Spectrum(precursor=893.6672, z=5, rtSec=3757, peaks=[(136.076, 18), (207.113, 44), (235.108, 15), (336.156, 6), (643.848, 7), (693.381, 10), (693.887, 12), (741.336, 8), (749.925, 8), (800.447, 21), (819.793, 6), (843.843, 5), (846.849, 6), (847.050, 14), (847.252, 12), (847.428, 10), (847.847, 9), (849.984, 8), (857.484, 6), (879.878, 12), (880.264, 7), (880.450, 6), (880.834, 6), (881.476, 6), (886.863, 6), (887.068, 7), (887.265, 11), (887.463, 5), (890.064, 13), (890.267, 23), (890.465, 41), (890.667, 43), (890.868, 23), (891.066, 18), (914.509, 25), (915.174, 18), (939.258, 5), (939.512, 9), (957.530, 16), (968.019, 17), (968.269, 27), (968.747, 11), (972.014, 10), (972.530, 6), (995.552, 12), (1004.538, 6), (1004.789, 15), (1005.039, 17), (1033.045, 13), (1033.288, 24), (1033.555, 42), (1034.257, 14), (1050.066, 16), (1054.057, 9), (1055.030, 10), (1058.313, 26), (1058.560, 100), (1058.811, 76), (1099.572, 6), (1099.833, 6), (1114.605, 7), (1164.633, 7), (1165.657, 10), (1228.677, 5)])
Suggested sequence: AYTNFDAERDALNIETAIKTKGVDEVTIVNILTNRSNAQR
ID confidence: 0.90
Molecular formula: C191H315N57O66; Precursor mass error: -1.1 ppm; Protein: Annexin A2 (ANXA2, P07355); Protein positions: 29-68; Stretches of unproven order: A1-Y2, N4-N13, E15-T16, A17-I18, T20-K21, G22-V23, N30-R40
Peak labels: y11(2+) (643.848) | y12(2+) (693.381) | y13(2+) (749.925) | y14(2+) (800.447) | y15(2+) (849.984) | y16(2+) (914.509) | y17(2+) (972.014) | y19(2+) (1050.066) | y21(2+) (1164.633) | y22(2+) (1228.677) | y24(3+) (880.834) | y26(3+) (957.530) | y38(5+) (846.849) | b2 (235.108) | b3 (336.156) | b13(2+) (741.336) | a2 (207.113) | p-H2O(5+) (890.064) | p-NH3(5+) (890.267) | immonium Y (136.076) | y12(2+) isotope (693.887) | y38(5+) isotope (847.050) | y38(5+) 2nd isotope (847.252) | p-NH3(5+) isotope (890.465) | p-NH3(5+) 2nd isotope (890.667) | p-NH3(5+) 3rd isotope (890.868)

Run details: Sample source (organism): Homo sapiens. Protein digestion was performed with trypsin. Tandem mass spectra were obtained by HCD.